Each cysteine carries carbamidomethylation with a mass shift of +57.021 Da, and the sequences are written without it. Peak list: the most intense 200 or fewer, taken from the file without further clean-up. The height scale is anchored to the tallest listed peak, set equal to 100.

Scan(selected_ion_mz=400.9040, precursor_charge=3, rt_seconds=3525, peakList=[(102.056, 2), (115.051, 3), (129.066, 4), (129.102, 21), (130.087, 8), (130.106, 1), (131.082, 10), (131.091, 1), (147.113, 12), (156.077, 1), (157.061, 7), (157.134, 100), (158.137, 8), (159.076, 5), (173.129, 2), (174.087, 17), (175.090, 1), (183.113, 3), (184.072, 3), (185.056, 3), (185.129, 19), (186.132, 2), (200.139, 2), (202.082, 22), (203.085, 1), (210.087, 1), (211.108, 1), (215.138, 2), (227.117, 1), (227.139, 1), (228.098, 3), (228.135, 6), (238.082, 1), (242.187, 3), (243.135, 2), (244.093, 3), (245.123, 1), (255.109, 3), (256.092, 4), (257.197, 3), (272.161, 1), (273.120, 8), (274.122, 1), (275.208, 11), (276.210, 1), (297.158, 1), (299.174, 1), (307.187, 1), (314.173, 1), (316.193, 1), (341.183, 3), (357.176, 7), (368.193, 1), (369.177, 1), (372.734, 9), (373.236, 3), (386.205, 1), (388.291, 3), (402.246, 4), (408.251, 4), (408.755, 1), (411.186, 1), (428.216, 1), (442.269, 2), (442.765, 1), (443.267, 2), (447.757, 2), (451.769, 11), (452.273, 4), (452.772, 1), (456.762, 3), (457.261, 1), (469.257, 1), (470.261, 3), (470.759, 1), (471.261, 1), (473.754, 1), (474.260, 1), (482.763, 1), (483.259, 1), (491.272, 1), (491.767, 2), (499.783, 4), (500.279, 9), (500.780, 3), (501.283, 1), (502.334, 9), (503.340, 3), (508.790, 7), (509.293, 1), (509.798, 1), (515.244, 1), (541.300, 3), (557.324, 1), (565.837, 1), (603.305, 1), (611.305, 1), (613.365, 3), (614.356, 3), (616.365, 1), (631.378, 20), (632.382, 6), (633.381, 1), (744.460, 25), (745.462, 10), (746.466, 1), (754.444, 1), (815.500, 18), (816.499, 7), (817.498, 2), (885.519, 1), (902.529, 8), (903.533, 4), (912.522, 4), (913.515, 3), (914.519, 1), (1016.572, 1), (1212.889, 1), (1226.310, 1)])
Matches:
1. ALNSALENIKK (0.99)
Elemental formula: C52H93N15O17 | Calculated monoisotopic mass: 1199.6874 Da | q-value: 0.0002 | Measured neutral mass: 1199.690 Da
Annotation:
- imm(E), 102.056
- y1-H2O+, 129.102
- y1-NH3+, 130.087
- y1-H2O+ M+1, 130.106
- internal SA-CO, 131.082
- y1-NH3+ M+1, 131.091
- y1+, 147.113
- a2+, 157.134
- a2+ M+1, 158.137
- internal SA, 159.076
- internal NS-CO, 174.087
- internal NS-CO M+1, 175.090
- internal NS-H2O, 184.072
- b2+, 185.129
- b2+ M+1, 186.132
- internal LN-CO, 200.139
- internal NS, 202.082
- internal NS M+1, 203.085
- internal LE-CO, 215.138
- internal LN, 228.135
- internal IK, 242.187
- internal LE, 243.135
- internal EN, 244.093
- internal NSA-H2O, 255.109
- y2-H2O+, 257.197
- internal SAL, 272.161
- internal NSA, 273.120
- internal NSA M+1, 274.122
- y2+, 275.208
- y2+ M+1, 276.210
- b3+, 299.174
- y5-H2O++, 307.187
- internal ALE, 314.173
- y5++, 316.193
- internal LEN, 357.176
- b4-H2O+, 368.193
- b4-NH3+, 369.177
- y6++, 372.734
- y6++ M+1, 373.236
- b4+, 386.205
- y3+, 388.291
- y7++, 408.251
- y7++ M+1, 408.755
- internal ALEN, 428.216
- y8-H2O++, 442.765
- y8++, 451.769
- y8++ M+1, 452.273
- y8++ M+2, 452.772
- internal LENI, 470.261
- internal LENI M+1, 471.261
- y9-H2O++, 499.783
- y9-NH3++, 500.279
- y9-NH3++ M+1, 500.780
- y9-NH3++ M+2, 501.283
- y4+, 502.334
- y4+ M+1, 503.340
- y9++, 508.790
- y9++ M+1, 509.293
- y9++ M+2, 509.798
- y5-H2O+, 613.365
- y5-NH3+, 614.356
- y5+, 631.378
- y5+ M+1, 632.382
- y5+ M+2, 633.381
- y6+, 744.460
- y6+ M+1, 745.462
- y6+ M+2, 746.466
- y7+, 815.500
- y7+ M+1, 816.499
- y7+ M+2, 817.498
- y8+, 902.529
- y8+ M+1, 903.533
- y9+, 1016.572

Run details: The enzyme used for digestion was trypsin. The instrument was Q Exactive HF, and the fragmentation method was HCD.